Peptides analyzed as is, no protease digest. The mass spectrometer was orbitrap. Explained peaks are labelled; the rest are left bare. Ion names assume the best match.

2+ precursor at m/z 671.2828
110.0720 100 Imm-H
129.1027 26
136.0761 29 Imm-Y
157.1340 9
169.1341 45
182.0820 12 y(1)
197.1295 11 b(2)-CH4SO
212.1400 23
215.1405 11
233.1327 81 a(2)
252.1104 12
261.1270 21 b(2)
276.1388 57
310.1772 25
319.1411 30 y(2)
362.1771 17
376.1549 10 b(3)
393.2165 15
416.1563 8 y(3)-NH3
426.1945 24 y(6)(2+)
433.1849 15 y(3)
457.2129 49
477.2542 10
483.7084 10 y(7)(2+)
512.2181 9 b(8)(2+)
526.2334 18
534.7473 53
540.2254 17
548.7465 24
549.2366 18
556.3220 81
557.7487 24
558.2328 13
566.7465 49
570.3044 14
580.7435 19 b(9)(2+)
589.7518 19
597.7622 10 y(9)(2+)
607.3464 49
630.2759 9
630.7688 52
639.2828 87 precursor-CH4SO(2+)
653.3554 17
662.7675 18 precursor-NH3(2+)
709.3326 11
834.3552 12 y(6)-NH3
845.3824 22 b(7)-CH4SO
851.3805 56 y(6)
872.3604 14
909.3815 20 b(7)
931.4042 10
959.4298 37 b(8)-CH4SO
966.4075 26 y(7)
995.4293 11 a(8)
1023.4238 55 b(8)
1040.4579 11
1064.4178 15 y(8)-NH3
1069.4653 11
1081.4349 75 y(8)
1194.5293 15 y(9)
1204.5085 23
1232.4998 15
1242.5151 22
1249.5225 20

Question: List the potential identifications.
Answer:
#1 M[+15.9949]LDDFRDNHY, probability 99%

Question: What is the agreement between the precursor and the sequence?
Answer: The calculated m/z equals 671.2801; accordingly, the error equals +4.1 ppm.

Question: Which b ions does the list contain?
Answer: b2, b3, b7, b8 and b9.